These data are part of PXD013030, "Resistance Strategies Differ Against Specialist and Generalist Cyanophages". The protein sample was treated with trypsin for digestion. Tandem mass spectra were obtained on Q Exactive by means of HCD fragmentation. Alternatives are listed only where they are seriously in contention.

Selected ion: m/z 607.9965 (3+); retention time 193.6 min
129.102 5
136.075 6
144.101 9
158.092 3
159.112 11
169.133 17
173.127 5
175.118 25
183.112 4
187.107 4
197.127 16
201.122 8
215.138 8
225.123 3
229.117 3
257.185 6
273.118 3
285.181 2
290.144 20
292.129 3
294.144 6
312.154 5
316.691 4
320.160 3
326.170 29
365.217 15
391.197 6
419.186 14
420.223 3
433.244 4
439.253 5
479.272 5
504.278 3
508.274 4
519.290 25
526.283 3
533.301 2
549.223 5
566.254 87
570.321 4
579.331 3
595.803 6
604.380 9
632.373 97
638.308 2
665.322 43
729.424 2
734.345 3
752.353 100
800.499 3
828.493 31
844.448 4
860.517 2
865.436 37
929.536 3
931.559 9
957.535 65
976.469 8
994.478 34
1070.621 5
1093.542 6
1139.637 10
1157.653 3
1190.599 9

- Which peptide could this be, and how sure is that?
  KAGYVIPVEISVFEDR, secure, 99%

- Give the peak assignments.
  175.118	y(1)
290.144	y(2)
419.186	y(3)
566.254	y(4)
665.322	y(5)
752.353	y(6)
865.436	y(7)
994.478	y(8)
1093.542	y(9)
1190.599	y(10)
595.803	y(10)++
420.223	b(4)
519.290	b(5)
632.373	b(6)
316.691	b(6)++
729.424	b(7)
365.217	b(7)++
828.493	b(8)
957.535	b(9)
479.272	b(9)++
1070.621	b(10)
1157.653	b(11)
579.331	b(11)++
158.092	y(1)-NH3
273.118	y(2)-NH3
549.223	y(4)-NH3
734.345	y(6)-H2O
976.469	y(8)-H2O
183.112	b(2)-NH3
1139.637	b(11)-H2O
570.321	b(11)-H2O++
604.380	a(6)
800.499	a(8)
929.536	a(9)
159.112	internal SV-CO
169.133	internal PV-CO
173.127	internal IS-CO
187.107	internal SV
197.127	internal PV
201.122	internal IS
229.117	internal VE
292.129	internal AGY
320.160	internal GYV
326.170	internal PVE
391.197	internal AGYV
433.244	internal GYVI
439.253	internal IPVE
526.283	internal PVEIS
136.075	imm Y

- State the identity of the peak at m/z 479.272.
  m/z: 479.272 | Ion: b(9)++ | Description: the first 9 residues (KAGYVIPVE), charge 2+

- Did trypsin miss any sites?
  Missed sites: 1, after K1.

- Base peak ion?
  That's y(6) at m/z 752.353, in other words the last 6 residues (SVFEDR), charge 1+.